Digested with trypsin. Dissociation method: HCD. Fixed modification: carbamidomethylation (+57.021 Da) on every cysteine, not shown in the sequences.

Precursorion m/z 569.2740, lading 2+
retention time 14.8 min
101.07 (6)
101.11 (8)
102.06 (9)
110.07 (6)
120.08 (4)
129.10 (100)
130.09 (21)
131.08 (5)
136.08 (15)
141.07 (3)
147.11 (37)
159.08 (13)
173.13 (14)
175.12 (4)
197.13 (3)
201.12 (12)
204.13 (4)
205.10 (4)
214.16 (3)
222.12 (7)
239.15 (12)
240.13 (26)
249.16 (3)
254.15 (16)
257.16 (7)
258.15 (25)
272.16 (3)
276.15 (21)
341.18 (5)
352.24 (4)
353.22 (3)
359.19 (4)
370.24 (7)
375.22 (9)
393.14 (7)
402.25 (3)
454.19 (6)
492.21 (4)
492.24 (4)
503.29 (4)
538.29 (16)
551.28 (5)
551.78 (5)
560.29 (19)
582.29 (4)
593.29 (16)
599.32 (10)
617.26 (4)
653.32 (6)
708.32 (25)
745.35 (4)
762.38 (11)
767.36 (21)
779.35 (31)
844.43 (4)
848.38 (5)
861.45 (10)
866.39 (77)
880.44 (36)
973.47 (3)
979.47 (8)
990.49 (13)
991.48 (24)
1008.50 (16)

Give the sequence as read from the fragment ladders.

Neutral mass 1136.533 Da (precursor m/z 569.2740, 2+).

The y-ion series, read from the C-terminus, with a start of 19.018 (water plus a proton):
y1 147.11: +128.09 = K
y2 276.15: +129.04 = E
y3 375.22: +99.07 = V
y4 538.29: +163.07 = Y
y5 653.32: +115.03 = a mass that would fit D
y6 767.36: +114.04 = N
y7 880.44: +113.08 = L/I
y8 1008.50: +128.06 = Q
The last y ion falls 129.04 short of MH+, which corresponds to E

Partial sequence: EQLN<gap 115.03>YVEK. L = Leu or Ile.

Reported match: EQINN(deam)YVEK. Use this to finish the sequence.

115.03 Da is N(deam), whose residues add up to 115.027.
Calculated mass 1136.535 Da; observed 1136.533 Da.

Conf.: near certain
Annotated peaks: 101.07 imm Q, 101.11 imm K, 102.06 a1, 129.10 y1-H2O, 130.09 y1-NH3, 136.08 imm Y, 147.11 y1, 258.15 y2-H2O, 276.15 y2, 375.22 y3, 393.14 int(NN(deam)Y), 492.21 int(NN(deam)YV), 538.29 y4, 653.32 y5, 767.36 y6, 880.44 y7, 990.49 y8-H2O, 991.48 y8-NH3, 1008.50 y8